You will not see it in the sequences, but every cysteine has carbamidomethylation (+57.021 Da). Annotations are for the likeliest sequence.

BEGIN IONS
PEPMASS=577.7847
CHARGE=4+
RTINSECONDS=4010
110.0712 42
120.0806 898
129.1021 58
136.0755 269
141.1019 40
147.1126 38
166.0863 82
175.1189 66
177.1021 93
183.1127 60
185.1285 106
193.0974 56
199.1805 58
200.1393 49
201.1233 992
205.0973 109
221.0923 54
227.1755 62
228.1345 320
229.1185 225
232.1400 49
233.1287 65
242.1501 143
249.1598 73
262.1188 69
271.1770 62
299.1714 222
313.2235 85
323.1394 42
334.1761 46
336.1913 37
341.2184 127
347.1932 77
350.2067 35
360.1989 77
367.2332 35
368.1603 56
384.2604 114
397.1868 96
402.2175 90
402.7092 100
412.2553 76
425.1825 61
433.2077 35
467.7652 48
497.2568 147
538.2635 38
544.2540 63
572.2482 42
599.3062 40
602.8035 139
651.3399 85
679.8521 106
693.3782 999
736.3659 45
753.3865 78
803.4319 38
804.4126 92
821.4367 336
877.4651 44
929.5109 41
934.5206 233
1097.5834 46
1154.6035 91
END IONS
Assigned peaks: 175.1189 y1, 599.3062 y5, 736.3659 y6, 602.8035 y11^2+, 110.0712 imm(H), 120.0806 imm(F), 136.0755 imm(Y)
Possible peptides:
* FYALAMFPYPSGNLHMGHVR [possible, 60%]
* something else [possible, 40%]
Measured neutral mass: 2307.110 Da
Probably co-isolated: DIFGFGYIQPVHQGR [z=3] - 229.1185 b2, 232.1400 y2, 360.1989 y3, 433.2077 b4, 497.2568 y4, 693.3782 y6, 821.4367 y7, 934.5206 y8, 1097.5834 y9, 1154.6035 y10

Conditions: Enzymatic digestion was performed using trypsin. The peptide ions were fragmented by HCD; the mass spectrometer was Orbitrap Exploris 480.